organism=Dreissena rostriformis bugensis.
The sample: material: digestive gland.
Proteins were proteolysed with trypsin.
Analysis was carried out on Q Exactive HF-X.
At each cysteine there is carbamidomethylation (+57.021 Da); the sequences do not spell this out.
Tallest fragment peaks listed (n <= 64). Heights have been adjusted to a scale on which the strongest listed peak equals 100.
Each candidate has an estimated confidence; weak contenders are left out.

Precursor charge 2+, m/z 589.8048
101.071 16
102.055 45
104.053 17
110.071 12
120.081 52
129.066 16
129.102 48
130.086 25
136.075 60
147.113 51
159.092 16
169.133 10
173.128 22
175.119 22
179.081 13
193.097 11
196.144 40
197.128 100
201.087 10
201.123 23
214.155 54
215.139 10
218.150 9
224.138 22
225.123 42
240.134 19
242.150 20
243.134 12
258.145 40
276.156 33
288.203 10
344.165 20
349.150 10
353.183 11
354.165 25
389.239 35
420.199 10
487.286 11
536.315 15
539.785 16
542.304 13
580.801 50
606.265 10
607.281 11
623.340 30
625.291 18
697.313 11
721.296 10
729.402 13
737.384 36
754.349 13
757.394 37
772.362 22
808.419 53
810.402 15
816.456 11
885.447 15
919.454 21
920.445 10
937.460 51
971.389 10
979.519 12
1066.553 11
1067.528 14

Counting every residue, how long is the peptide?
10 residues long.

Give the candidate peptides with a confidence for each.
QLEANSFLEK (confidence 99%)

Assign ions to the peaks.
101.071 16 a_1
102.055 45 Imm-E
104.053 17 ?
110.071 12 ?
120.081 52 Imm-F
129.066 16 ?
129.102 48 y_1-H2O
130.086 25 y_1-NH3
136.075 60 ?
147.113 51 y_1
159.092 16 ?
169.133 10 ?
173.128 22 ?
175.119 22 ?
179.081 13 ?
193.097 11 ?
196.144 40 ?
197.128 100 ?
201.087 10 EA internal
201.123 23 ?
214.155 54 a_2
215.139 10 LE-CO internal
218.150 9 ?
224.138 22 b_2-H2O
225.123 42 b_2-NH3
240.134 19 ?
242.150 20 b_2
243.134 12 LE internal
258.145 40 y_2-H2O
276.156 33 y_2
288.203 10 ?
344.165 20 ?
349.150 10 NSF internal
353.183 11 b_3-H2O
354.165 25 b_3-NH3
389.239 35 y_3
420.199 10 ?
487.286 11 ?
536.315 15 ?
539.785 16 ?
542.304 13 ?
580.801 50 precursor-H2O²⁺
606.265 10 ?
607.281 11 ?
623.340 30 y_5
625.291 18 b_6-H2O
697.313 11 ?
721.296 10 ?
729.402 13 ?
737.384 36 y_6
754.349 13 ?
757.394 37 ?
772.362 22 b_7-H2O
808.419 53 y_7
810.402 15 ?
816.456 11 ?
885.447 15 b_8-H2O
919.454 21 y_8-H2O
920.445 10 ?
937.460 51 y_8
971.389 10 ?
979.519 12 ?
1066.553 11 ?
1067.528 14 ?

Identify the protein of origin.
Proteasome subunit alpha type (DPMN_093928, A0A9D4R1C7, Dreissena polymorpha), residues 172 to 181.